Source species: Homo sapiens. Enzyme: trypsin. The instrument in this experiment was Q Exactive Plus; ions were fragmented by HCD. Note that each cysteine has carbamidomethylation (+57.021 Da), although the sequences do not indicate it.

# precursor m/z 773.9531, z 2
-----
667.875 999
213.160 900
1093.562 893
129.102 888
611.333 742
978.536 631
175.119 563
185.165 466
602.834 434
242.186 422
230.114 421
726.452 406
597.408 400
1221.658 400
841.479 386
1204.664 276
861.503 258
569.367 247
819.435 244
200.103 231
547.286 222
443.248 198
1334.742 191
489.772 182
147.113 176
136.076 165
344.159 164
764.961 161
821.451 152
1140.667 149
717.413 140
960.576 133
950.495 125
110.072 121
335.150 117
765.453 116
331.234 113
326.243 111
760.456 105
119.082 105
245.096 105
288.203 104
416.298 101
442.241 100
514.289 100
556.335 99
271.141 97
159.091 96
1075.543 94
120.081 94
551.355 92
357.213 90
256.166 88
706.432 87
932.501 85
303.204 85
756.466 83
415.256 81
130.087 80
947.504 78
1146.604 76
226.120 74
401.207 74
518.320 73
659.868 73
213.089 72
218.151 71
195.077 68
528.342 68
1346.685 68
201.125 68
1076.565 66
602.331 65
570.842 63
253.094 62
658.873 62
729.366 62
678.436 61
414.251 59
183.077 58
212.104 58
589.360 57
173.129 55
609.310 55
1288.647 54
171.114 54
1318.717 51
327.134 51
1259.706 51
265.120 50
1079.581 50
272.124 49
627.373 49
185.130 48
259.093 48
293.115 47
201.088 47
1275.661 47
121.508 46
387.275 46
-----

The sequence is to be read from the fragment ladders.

With m/z 773.9531 and charge 2+, the precursor has a neutral mass of 1545.892 Da.

Starting from water plus a proton (19.018), the y series reads from the C-terminus:
y1 175.119: +156.101 = R
y2 288.203: +113.084 = L/I
y3 387.275: +99.072 = V
y5 597.408: +210.133 = a gap that may be L/I + P (this step gives no order)
y6 726.452: +129.044 = E
y7 841.479: +115.027 = D
y8 978.536: +137.057 = H
y9 1093.562: +115.026 = D
y10 1221.658: +128.096 = K
y11 1334.742: +113.084 = L/I
MH+ exceeds the last y ion by 212.16, corresponding to a gap that may be L/I + V (this step gives no order)

Reading from the N-terminal end, the b series starts at a proton (1.007):
b2 213.160: +212.153 = a gap that may be L/I + V (this step gives no order)
b3 326.243: +113.083 = L/I
b5 569.367: +243.124 = a gap that may be D + K, or R + S (this step gives no order)
b7 821.451: +252.084 = a gap that may be D + H (this step gives no order)
b8 950.495: +129.044 = E
b(n) 1259.706: +309.211 = an unread stretch
How far from the last b ion to MH+ minus water? 269.18 = a gap that may be L/I + R (this step gives no order)

Result: (212.153 Da)LKDHDE(210.133 Da)VLR, incomplete where a mass is shown. L is written for L/I.

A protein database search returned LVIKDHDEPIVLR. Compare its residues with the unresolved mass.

LV weighs 212.152, for the gap of 212.153.
PI weighs 210.137, for the gap of 210.133.
The whole peptide comes to 1545.888 Da, against 1545.892 measured.

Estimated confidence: very strong
What each peak is:
110.072 imm H
175.119 y1
185.165 a2
213.160 b2
242.186 int(IK)
253.094 int(DH)
288.203 y2
326.243 b3
357.213 int(IKD)
387.275 y3
489.772 y8^2
547.286 y9^2
551.355 b5-H2O
569.367 b5
597.408 y5
602.331 y10-H2O^2
611.333 y10^2
658.873 y11-H2O^2
667.875 y11^2
717.413 y12^2
726.452 y6
821.451 b7
841.479 y7
950.495 b8
978.536 y8
1093.562 y9
1221.658 y10
1259.706 b11
1334.742 y11
Likely also present: TQNPM[+15.9949]VTGTSVLGVK, 2+, precursor 774.41. Ions: y1 147.113, b2 230.114, y3 303.204, b3 344.159, y8 760.456, y9 861.503, y10 960.576, y12 1204.664